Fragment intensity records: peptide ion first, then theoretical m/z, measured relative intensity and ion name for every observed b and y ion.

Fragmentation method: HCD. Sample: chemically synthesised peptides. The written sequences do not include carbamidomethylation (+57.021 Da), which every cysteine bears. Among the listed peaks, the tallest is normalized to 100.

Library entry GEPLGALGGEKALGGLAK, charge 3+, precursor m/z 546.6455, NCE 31
147.113	9	y1
187.071	18	b2
218.150	8	y2
284.124	3	b3
331.234	1	y3
379.250	2	y8 2+
388.255	1	y4
445.277	8	y5
472.282	1	y10 2+
500.793	9	y11 2+
557.335	13	y12 2+
558.361	8	y6
592.854	8	y13 2+
621.364	100	y14 2+
629.398	12	y7
677.906	45	y15 2+
695.372	3	b8
726.433	49	y16 2+
757.493	4	y8
886.536	1	y9
943.557	4	y10
1000.579	14	y11
1113.663	4	y12
1184.700	1	y13
1241.721	3	y14

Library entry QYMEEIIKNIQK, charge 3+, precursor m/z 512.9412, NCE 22
147.113	5	y1
275.171	1	y2
292.129	4	b2
315.700	6	y5 2+
372.242	4	y6 2+
428.784	9	y7 2+
493.306	30	y8 2+
502.298	5	y4
557.827	83	y9 2+
623.347	100	y10 2+
630.393	4	y5
631.826	1	b10 2+
695.855	1	b11 2+
704.879	11	y11 2+
743.477	2	y6
907.423	1	b7

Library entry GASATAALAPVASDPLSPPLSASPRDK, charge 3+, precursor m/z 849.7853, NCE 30
129.066	9	b2
147.113	18	y1
216.098	16	b3
388.183	18	b5
459.220	9	b6
515.294	14	y4
530.257	11	b7
534.296	74	y10 2+
577.812	14	y11 2+
602.326	11	y5
643.341	12	b8
682.880	25	y13 2+
714.378	12	b9
760.395	13	y7
819.428	22	y16 2+
917.489	100	y18 2+
953.007	42	y19 2+
970.532	22	y9
1009.549	28	y20 2+
1045.068	29	y21 2+
1067.584	75	y10
1068.568	45	b13
1080.587	31	y22 2+
1131.110	18	y23 2+
1154.616	25	y11
1364.753	51	y13

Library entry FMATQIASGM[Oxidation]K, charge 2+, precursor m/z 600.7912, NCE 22
147.113	8	y1
279.116	51	b2
294.148	2	y2
350.153	19	b3
351.170	10	y3
375.694	2	y7 2+
426.218	2	y8 2+
438.202	20	y4
451.201	8	b4
461.737	9	y9 2+
509.239	29	y5
527.257	10	y10 2+
579.260	10	b5
622.323	23	y6
692.344	9	b6
750.381	21	y7
763.381	6	b7
851.429	38	y8
922.466	100	y9
1053.507	7	y10

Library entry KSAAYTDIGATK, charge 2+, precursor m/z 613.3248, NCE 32
147.113	88	y1
216.134	28	b2
248.160	50	y2
287.171	14	b3
319.198	12	y3
358.208	23	b4
376.219	60	y4
425.719	7	b8 2+
489.303	78	y5
489.748	6	b10 2+
521.272	21	b5
549.277	11	y11 2+
604.330	80	y6
622.320	13	b6
705.378	52	y7
737.346	44	b7
850.430	17	b8
868.441	60	y8
939.478	51	y9
978.489	23	b10
1010.515	70	y10
1079.537	20	b11
1097.547	100	y11

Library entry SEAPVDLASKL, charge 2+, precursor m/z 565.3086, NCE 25
132.102	4	y1
217.082	100	b2
260.197	4	y2
288.119	49	b3
347.229	6	y3
373.226	1	y7 2+
385.172	2	b4
418.266	8	y4
421.753	80	y8 2+
457.271	61	y9 2+
484.240	2	b5
499.761	2	b10 2+
521.793	1	y10 2+
531.350	5	y5
599.267	1	b6
646.377	12	y6
712.351	2	b7
745.445	7	y7
783.388	3	b8
842.498	89	y8
870.420	2	b9
913.535	47	y9
998.515	2	b10
1042.578	1	y10

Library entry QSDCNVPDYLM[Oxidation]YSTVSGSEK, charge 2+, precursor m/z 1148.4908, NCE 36
147.113	17	y1
216.098	6	b2
276.155	10	y2
331.125	55	b3
363.187	9	y3
420.209	31	y4
491.155	20	b4
507.241	100	y5
605.198	19	b5
606.309	40	y6
707.357	43	y7
794.389	67	y8
957.452	44	y9
1104.488	21	y10
1380.635	8	y12
1592.715	24	y14